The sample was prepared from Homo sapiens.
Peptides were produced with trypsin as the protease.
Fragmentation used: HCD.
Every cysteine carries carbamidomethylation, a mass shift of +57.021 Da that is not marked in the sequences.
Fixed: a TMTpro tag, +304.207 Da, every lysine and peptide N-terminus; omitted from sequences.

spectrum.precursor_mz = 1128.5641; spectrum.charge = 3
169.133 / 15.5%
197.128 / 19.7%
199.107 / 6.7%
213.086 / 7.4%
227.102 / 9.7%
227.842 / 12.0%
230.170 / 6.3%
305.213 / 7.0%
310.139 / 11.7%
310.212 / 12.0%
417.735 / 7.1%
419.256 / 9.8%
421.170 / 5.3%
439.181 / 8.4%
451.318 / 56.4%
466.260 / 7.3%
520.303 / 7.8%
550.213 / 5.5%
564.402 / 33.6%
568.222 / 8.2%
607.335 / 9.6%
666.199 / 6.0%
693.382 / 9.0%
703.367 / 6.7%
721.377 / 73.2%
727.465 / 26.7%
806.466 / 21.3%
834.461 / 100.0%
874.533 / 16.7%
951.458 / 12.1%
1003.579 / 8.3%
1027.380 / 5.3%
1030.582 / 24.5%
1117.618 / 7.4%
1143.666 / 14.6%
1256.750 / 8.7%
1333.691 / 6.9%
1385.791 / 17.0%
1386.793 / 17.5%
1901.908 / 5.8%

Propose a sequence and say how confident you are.
NTSNIPVILEPET(ph)EESENEFYIK (very likely); alternatively NTSNIPVILEPETEES(ph)ENEFYIK (long shot)

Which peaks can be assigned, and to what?
169.133: PV-CO internal, 197.128: PV internal, 199.107: EP-CO internal, 227.102: EP internal, 305.213: intact tag, 310.212: IPV internal, 419.256: b_1, 451.318: y_1, 520.303: b_2, 564.402: y_2, 607.335: b_3, 666.199: PET(ph)EE internal, 693.382: a_4, 703.367: b_4-H2O, 721.377: b_4, 727.465: y_3, 806.466: a_5, 834.461: b_5, 874.533: y_4, 1003.579: y_5, 1030.582: b_7, 1117.618: y_6, 1143.666: b_8, 1256.750: b_9, 1333.691: y_8, 1385.791: b_10, 1386.793: b_10 isotope

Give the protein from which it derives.
Mis18-binding protein 1 (MIS18BP1, Q6P0N0), residues 809 to 831.

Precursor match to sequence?
Calc. m/z 1128.5646, error -0.4 ppm.

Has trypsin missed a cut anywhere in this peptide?
No.

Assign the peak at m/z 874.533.
m/z 874.533: y_4, the last 4 residues (FYIK), charge 1+.